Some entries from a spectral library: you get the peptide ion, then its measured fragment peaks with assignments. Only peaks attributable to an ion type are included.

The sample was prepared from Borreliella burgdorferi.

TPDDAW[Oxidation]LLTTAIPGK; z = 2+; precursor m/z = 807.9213
129.102 42 y1-H2O+
130.086 10 y1-NH3+
147.113 28 y1+
171.113 5 a2+
181.097 6 b2-H2O+
199.107 8 b2+
204.134 26 y2+
283.176 6 y3-H2O+
301.188 100 y3+
328.114 15 int PDD
383.235 6 int TAIP
429.161 10 b4+
482.186 5 b5-H2O+
500.199 6 b5+
601.227 10 int PDDAW[Oxidation]
702.275 8 b6+
714.309 8 int PDDAW[Oxidation]L
815.357 9 b7+
928.442 8 b8+
Reliability: firm, 99%

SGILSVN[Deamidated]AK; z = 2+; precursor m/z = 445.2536
84.081 3 K-NH3 immonium
86.097 25 L/I immonium
117.066 39 a2+
127.051 2 b2-H2O+
129.103 10 y1-H2O+
130.087 4 y1-NH3+
147.113 9 y1+
199.181 2 int IL-CO
201.124 3 y2-NH3+
227.176 1 int IL
230.150 100 a3+
240.135 14 b3-H2O+
258.145 39 b3+
286.140 2 int VN[Deamidated]A
371.230 2 b4+
373.173 6 int SVN[Deamidated]A
432.246 14 y4+
458.262 3 b5+
501.268 2 y5-H2O+
519.279 44 y5+
614.352 6 y6-H2O+
632.362 87 y6+
745.447 10 y7+
Reliability: firm, 99%